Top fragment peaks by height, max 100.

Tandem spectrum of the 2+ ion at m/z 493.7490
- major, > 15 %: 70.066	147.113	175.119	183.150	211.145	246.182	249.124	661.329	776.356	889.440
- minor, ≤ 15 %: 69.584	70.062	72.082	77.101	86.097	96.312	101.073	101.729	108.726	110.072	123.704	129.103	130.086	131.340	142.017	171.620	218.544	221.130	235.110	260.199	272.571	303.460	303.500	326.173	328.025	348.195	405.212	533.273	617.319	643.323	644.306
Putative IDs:
  PLDQQTER (99%)
Modifications: none | Chemical formula: C40H67N13O16 | Monoisotopic mass: 985.4829 Da | Share of listed intensity explained: 65% | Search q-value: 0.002 | Source protein: IGF-II mRNA-binding protein, isoform L (Imp, M9NF14) | Protein's organism: Drosophila melanogaster | Precursor neutral mass: 985.483 Da | Order taken from the database: T6-E7
Ions assigned:
70.066	immonium P
86.097	immonium L/I
101.073	immonium Q
175.119	y1+
183.150	a2+
211.145	b2+
326.173	b3+
405.212	y3+
533.273	y4+
643.323	y5-H2O+
644.306	y5-NH3+
661.329	y5+
776.356	y6+
889.440	y7+

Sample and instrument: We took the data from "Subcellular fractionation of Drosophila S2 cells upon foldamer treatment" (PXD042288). organism=Drosophila melanogaster. Peptides were generated by digestion with trypsin. The instrument in this experiment was Q Exactive HF; ions were fragmented by HCD.